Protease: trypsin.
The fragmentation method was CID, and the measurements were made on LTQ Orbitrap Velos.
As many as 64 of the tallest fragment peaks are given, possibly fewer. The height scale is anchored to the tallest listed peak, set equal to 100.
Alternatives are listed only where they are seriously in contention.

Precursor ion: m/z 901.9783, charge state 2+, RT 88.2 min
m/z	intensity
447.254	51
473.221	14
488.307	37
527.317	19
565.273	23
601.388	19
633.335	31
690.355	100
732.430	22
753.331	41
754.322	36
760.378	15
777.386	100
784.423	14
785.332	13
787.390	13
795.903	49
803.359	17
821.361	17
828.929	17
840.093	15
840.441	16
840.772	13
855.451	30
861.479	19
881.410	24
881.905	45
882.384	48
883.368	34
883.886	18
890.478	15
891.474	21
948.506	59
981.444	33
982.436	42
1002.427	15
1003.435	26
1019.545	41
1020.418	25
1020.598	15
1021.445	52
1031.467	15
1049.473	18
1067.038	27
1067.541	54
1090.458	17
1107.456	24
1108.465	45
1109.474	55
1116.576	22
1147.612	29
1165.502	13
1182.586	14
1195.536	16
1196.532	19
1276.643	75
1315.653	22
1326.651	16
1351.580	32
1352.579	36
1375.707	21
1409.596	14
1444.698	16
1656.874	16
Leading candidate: LVSQVEQASQ(deam)MLELVK, near certain
PTMs: deamidation on Q10
Calculated monoisotopic mass: 1801.9496 Da
Precursor error: -4.2 ppm
Explained intensity: 27%
Order taken from the database: L1-V2, S3-Q4, L14-V15
Assignments: 488.307 -> y4, 601.388 -> y5 +L, 732.430 -> y6 +M, 861.479 -> y7 +Q(deam), 948.506 -> y8 +S, 1019.545 -> y9 +A, 1147.612 -> y10 +Q, 1276.643 -> y11 +E, 1375.707 -> y12 +V, 795.903 -> y14^2 +SQ, 527.317 -> b5, 784.423 -> b7 +EQ, 855.451 -> b8 +A, 1315.653 -> b12, 1444.698 -> b13 +E, 1656.874 -> b15 +LV, 787.390 -> y14-17^2